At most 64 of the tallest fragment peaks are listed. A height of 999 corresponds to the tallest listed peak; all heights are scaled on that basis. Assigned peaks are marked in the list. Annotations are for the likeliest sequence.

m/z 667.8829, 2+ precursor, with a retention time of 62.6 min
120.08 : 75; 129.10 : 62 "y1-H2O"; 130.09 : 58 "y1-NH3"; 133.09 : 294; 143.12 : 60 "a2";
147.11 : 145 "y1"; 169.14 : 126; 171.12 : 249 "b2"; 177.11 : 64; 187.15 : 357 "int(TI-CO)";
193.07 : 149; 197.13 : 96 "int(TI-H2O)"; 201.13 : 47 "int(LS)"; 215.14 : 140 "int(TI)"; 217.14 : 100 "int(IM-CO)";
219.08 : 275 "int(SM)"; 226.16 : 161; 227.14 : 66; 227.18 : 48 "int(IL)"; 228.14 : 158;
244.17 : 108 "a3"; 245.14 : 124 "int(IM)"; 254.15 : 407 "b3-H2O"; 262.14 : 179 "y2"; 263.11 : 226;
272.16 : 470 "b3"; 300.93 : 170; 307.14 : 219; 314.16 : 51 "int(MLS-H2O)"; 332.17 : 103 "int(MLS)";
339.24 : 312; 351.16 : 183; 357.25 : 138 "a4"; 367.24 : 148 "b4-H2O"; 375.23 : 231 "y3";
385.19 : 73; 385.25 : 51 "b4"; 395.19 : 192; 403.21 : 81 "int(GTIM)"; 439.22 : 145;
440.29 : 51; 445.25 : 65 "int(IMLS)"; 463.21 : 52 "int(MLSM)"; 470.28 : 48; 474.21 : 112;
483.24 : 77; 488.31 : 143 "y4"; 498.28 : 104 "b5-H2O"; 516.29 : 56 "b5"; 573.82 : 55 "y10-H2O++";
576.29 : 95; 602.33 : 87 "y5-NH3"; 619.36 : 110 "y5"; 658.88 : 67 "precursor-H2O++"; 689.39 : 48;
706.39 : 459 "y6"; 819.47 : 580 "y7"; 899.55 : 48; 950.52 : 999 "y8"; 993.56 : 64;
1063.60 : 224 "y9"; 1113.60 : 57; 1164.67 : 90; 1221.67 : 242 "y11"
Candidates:
#1 IGTIMLSMILDK: 0.99
PTMs: none | Theoretical neutral mass: 1333.7349 Da | Precursor mass error: +12.2 ppm | Matched intensity: 68% | Backbone bonds with an ion: 11 of 11 | From protein: Acetyltransferase, GNAT family (C122C_0710, A0ABP2B5Q5) | Location: 83-94 | Protein's organism: Leuconostoc gasicomitatum | Neutral mass: 1333.751 Da

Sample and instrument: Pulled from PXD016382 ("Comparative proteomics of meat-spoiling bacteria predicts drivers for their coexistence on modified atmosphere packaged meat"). Experimental condition: material: bacterial cells; medium: meat simulation medium; time: exponential growth phase. Protein digestion was performed with trypsin. Instrument: Q Exactive HF-X; fragmentation: HCD.